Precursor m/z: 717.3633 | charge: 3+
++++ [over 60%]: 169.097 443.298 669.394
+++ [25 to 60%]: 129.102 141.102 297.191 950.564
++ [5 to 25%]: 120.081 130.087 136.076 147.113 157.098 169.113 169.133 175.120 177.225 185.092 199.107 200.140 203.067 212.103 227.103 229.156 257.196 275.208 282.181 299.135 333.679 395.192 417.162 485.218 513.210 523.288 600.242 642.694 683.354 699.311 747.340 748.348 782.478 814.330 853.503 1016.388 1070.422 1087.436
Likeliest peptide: SPNWDVDSDALPAIPEPAKK
Confidence: firm, 99%
PTMs: none
Explained intensity: 86%
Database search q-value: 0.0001
Measured neutral mass: 2149.068 Da
Peptide ends: one end was not made by the enzyme
Matched peaks: 147.11 y1 | 275.21 y2 | 443.30 y4 | 669.39 y6 | 782.48 y7 | 950.56 y9 | 185.09 b2 | 299.14 b3 | 485.22 b4 | 600.24 b5 | 699.31 b6 | 814.33 b7 | 1016.39 b9 | 1087.44 b10 | 129.10 y1-18 | 130.09 y1-17 | 257.20 y2-18 | 157.10 a2 | 141.10 int PA-28 | 169.10 int PA | 199.11 int PE-28 | 200.14 int AK | 203.07 int DS | 212.10 int PN | 227.10 int PE | 282.18 int ALP | 297.19 int PAK | 395.19 int PEPA | 417.16 int DVDS | 513.21 int PNWD | 523.29 int PEPAK

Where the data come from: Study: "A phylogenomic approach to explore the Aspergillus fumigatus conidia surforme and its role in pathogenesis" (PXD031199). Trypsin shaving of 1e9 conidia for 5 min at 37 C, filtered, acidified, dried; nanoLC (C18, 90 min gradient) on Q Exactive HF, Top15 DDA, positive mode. Sample details: material: conidial surface peptides (trypsin shaving); medium: potato dextrose agar. The digest was prepared with trypsin. These spectra were measured on Q Exactive HF.